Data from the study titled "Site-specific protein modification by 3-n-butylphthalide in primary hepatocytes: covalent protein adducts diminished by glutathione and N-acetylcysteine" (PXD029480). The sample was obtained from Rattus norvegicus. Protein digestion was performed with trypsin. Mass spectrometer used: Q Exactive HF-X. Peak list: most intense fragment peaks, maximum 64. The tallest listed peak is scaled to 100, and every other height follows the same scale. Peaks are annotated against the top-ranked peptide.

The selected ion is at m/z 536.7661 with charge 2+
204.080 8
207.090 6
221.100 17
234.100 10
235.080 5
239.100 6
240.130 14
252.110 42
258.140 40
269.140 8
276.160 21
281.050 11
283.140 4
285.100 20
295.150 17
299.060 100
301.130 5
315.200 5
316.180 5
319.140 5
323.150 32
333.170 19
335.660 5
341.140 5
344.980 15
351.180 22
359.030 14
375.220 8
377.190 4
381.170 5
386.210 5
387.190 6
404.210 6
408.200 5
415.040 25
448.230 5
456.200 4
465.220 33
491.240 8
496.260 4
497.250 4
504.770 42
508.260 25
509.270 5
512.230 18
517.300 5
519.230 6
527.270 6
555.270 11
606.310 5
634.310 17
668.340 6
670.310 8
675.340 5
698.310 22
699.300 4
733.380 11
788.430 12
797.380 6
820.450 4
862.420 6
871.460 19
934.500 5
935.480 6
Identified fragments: y2+ 276.160, y3+ 375.220, y5+ 675.340, y6+ 788.430, y7+ 935.480, b2+ 285.100, b4+ 512.230, b5+ 698.310, b6+ 797.380, y2-H2O+ 258.140, y6-NH3++ 386.210, b4-CH4SO+ 448.230, b5-CH4SO+ 634.310, b5-NH3++ 341.140, b6-CH4SO+ 733.380, b7-CH4SO+ 862.420, a5+ 670.310, precursor-CH4SO++ 504.770
Likeliest peptide: HM[+15.9949]INWVEK
Match probability: 0.99
Modified residues: oxidation on M2; Chemical formula: C48H73N13O13S; Monoisotopic mass: 1071.5172 Da; Intensity explained: 31%; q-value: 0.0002; Termini: one end was not made by the enzyme; Residues whose order the peaks leave open: E7-K8